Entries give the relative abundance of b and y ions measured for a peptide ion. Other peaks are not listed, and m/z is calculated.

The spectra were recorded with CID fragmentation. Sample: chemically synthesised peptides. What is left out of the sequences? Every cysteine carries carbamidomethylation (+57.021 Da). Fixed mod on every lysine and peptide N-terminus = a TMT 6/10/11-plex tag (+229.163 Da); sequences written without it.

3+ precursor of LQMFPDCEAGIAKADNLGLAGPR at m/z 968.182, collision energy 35
{329.193, 30} y3
{342.214, 10} y7 2+
{343.254, 150} b1
{400.230, 30} y4
{456.749, 10} y9 2+
{471.313, 310} b2
{513.314, 20} y5
{570.336, 90} y6
{602.353, 370} b3
{670.896, 70} y11 2+
{683.420, 70} y7
{706.415, 200} y12 2+
{749.422, 719} b4
{762.957, 70} y13 2+
{791.467, 230} y14 2+
{797.463, 979} y8
{826.986, 440} y15 2+
{846.474, 50} b5
{891.507, 60} y16 2+
{912.490, 160} y9
{960.510, 10} b13 2+
{961.501, 50} b6
{971.523, 200} y17 2+
{983.527, 290} y10
{996.028, 120} b14 2+
{1029.036, 50} y18 2+
{1053.542, 999} b15 2+
{1077.562, 799} y19 2+
{1110.563, 100} b16 2+
{1121.532, 40} b7
{1151.097, 350} y20 2+
{1167.105, 120} b17 2+
{1195.616, 170} b18 2+
{1216.617, 270} y21 2+
{1250.575, 120} b8
{1252.158, 140} b19 2+
{1280.646, 170} y22 2+
{1287.677, 140} b20 2+
{1316.187, 30} b21 2+
{1321.612, 70} b9
{1340.785, 110} y11
{1364.714, 100} b22 2+
{1378.633, 110} b10
{1411.822, 150} y12
{1491.717, 50} b11
{1524.906, 20} y13
{1562.754, 40} b12
{1581.927, 60} y14
{1652.964, 30} y15
{1782.007, 30} y16
{1942.038, 10} y17

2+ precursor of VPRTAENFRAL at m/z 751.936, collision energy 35
{329.239, 260} b1
{359.240, 20} y3
{442.264, 20} b6 2+
{499.285, 30} b7 2+
{506.309, 60} y4
{539.294, 20} y9 2+
{572.819, 50} b8 2+
{582.393, 80} b3
{587.820, 320} y10 2+
{620.352, 480} y5
{650.870, 999} b9 2+
{683.440, 20} b4
{686.388, 609} b10 2+
{754.477, 20} b5
{820.431, 60} y7
{883.520, 370} b6
{921.479, 110} y8
{997.563, 50} b7
{1144.631, 30} b8
{1174.633, 120} y10

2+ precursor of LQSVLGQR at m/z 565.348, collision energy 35
{175.119, 150} y1
{286.679, 20} y5 2+
{303.178, 20} y2
{343.254, 480} b1
{360.199, 130} y3
{471.313, 310} b2
{473.283, 160} y4
{558.345, 190} b3
{572.352, 80} y5
{657.413, 719} b4
{659.383, 370} y6
{770.497, 999} b5
{787.442, 689} y7
{827.519, 280} b6
{955.577, 370} b7